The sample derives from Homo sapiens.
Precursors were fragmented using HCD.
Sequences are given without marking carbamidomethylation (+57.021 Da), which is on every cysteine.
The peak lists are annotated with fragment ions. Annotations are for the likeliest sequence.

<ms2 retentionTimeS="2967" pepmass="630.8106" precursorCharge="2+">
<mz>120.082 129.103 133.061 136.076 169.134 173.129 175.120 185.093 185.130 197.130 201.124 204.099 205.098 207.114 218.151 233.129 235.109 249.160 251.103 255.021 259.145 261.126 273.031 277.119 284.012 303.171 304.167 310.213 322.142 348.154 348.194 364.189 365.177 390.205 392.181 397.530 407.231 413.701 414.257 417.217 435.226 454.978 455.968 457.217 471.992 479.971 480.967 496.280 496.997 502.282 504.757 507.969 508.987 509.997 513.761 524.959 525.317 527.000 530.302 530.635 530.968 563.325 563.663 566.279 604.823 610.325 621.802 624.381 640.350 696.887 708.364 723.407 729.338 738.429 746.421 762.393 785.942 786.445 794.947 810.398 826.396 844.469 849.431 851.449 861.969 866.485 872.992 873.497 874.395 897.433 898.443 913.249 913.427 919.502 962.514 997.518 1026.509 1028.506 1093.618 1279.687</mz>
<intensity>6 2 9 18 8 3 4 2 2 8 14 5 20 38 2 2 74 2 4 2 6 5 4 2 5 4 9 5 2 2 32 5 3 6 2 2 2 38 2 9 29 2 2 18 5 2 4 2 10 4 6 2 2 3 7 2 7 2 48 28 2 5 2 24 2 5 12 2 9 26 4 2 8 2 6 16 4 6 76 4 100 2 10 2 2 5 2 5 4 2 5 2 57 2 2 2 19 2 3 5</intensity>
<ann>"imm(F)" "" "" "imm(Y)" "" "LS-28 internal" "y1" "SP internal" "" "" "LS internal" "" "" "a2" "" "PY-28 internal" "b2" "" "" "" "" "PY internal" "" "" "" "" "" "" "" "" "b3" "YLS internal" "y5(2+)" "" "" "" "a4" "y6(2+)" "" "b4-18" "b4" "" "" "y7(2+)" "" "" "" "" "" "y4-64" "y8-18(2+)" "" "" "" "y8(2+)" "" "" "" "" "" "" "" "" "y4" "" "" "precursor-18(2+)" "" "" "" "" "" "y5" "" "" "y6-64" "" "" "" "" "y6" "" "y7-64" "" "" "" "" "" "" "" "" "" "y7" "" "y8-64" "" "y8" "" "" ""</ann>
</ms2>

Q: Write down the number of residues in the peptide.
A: It has 10 residues.

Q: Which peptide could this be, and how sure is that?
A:
* AYLSPYPFM(ox)R (very strong)

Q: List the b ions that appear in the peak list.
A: b2, b3 and b4.

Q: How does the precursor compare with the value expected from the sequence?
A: That is an error of +4.6 ppm, since the calculated m/z is 630.8077.

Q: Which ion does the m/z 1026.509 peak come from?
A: m/z 1026.509: y8, the last 8 residues (LSPYPFMR), charge 1+.